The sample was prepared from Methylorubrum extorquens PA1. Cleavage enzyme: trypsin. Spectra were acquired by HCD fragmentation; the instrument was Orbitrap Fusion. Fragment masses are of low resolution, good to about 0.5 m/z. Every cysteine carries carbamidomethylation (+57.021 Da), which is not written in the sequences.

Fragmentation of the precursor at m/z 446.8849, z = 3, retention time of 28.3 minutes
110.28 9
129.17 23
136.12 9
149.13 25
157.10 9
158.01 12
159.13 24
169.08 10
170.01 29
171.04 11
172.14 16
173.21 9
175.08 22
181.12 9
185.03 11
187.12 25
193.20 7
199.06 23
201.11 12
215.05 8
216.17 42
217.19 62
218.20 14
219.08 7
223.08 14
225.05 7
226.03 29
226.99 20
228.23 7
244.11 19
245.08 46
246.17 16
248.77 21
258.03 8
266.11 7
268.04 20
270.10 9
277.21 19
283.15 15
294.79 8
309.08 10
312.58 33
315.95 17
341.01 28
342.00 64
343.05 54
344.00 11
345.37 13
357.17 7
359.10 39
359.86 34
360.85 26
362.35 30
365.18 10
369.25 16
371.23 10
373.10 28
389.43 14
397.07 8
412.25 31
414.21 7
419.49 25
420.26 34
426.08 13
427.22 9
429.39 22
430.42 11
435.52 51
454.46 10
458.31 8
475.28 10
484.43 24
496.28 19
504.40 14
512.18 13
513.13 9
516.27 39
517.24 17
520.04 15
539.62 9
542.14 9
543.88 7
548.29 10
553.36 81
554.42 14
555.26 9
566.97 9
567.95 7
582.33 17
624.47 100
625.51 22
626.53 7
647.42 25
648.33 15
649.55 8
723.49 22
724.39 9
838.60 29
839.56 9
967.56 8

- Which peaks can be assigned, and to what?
  y1 +R 175.08; y3 +LA 359.10; y4 +H 496.28; y5 +G 553.36; y6 +A 624.47; y6(2+) 312.58; y7 +V 723.49; y7(2+) 362.35; y8 +D 838.60; y9 +E 967.56; y9(2+) 484.43; y10(2+) +A 520.04; y11(2+) +G 548.29; b2 +NE 244.11; b3-18 283.15; a2 216.17; Imm-H 110.28; y5+i 554.42; y6+i 625.51; y7+i 724.39; y8+i 839.56

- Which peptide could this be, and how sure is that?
  NEGAEDVAGHLAR (prob. 0.99)

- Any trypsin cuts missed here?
  No, none.

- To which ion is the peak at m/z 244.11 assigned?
  m/z 244.11 = b2; the first 2 residues (NE), charge 1+.